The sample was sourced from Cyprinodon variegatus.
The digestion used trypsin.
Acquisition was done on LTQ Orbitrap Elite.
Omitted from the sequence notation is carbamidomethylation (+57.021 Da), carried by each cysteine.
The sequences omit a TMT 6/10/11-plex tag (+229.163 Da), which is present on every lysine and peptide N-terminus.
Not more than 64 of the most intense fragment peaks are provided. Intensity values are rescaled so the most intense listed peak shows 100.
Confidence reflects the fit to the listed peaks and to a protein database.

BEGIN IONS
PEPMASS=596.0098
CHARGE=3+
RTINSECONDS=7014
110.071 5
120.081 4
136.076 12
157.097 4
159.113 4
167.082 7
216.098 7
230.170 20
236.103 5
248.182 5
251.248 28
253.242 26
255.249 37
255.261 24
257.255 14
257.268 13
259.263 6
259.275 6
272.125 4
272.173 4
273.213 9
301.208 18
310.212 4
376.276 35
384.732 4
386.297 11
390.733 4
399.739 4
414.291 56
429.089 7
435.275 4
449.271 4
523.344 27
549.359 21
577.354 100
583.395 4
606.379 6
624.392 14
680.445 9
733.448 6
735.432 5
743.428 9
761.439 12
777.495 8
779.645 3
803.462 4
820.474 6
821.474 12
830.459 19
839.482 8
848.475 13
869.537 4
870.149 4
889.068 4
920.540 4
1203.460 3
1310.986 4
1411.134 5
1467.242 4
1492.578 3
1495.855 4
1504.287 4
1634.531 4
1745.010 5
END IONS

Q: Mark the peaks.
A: {"y1 +K": 376.276, "y2 +F": 523.344, "y3 +T": 624.392, "y5 +SQ": 839.482, "b1 +A": 301.208, "b2 +L": 414.291, "b3 +Y": 577.354, "b5 +PS": 761.439, "b6 +S": 848.475, "y3-18": 606.379, "y5-18": 821.474, "y6-18": 920.540, "b5-18": 743.428, "b6-18": 830.459, "a1": 273.213, "a2": 386.297, "a3": 549.359, "a5": 733.448, "a6": 820.474, "int. SQ": 216.098, "int. PSS": 272.125, "immonium F": 120.081, "immonium Y": 136.076, "intact tag": 230.170}

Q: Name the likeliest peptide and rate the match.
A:
1. ALYPSSVSQTFK	very high, 99%